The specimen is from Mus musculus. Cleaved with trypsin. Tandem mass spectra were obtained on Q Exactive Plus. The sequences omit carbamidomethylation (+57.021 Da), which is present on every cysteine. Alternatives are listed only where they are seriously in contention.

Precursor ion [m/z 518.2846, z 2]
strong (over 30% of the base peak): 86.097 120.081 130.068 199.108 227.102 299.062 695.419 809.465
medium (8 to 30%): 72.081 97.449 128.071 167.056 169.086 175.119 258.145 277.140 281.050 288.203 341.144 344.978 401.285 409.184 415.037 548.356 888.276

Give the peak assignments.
{"L/I immonium": 86.097, "F immonium": 120.081, "y1": 175.119, "a2": 199.108, "b2": 227.102, "y2": 288.203, "b3": 341.144, "y3": 401.285, "int NFF": 409.184, "y4": 548.356, "y5": 695.419, "y6": 809.465}

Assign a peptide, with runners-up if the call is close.
PENFFLLR (0.99)

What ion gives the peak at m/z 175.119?
The ion at m/z 175.119 is y1, corresponding to the last residue (R), charge 1+.

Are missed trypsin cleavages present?
The peptide contains none.

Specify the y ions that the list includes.
y1, y2, y3, y4, y5 and y6.